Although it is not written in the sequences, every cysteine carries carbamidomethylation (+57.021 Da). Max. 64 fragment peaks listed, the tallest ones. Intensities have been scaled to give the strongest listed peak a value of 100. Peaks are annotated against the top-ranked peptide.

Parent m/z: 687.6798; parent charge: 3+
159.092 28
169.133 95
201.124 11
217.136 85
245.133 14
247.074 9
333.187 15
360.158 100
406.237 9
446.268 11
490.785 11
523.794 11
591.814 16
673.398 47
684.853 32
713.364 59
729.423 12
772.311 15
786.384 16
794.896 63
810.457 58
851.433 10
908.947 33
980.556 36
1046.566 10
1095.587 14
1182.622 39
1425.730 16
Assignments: y3 +TGR at 333.187; y4 +I at 446.268; y6 +NL at 673.398; y7 +H at 810.457; y9 +GI at 980.556; y9²⁺ at 490.785; y10 +N(+0.98) at 1095.587; y11 +S at 1182.622; y11²⁺ at 591.814; y12²⁺ +W at 684.853; y13 +G at 1425.730; y13²⁺ at 713.364; y14²⁺ +Y at 794.896; y15²⁺ +L at 851.433; y16²⁺ +D at 908.947; b2 +LM at 245.133; b3 +D at 360.158; y14-NH3²⁺ at 786.384; a2 at 217.136; internal MD at 247.074; Imm-W at 159.092
Potential peptides:
#1 LMDLYGWSN(+0.98)GIHNLITGR, probability 99%
PTMs: deamidation on N9
Monoisotopic mass: 2060.0149 Da
Intensity explained: 81%
Cleavages seen: 12 of 17
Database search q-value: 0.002

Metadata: Experimental condition: material: salivary glands (mature females); extract: soluble protein, trypsin digest. Proteins were proteolysed with trypsin. The mass spectrometer used for acquisition was Q Exactive Plus.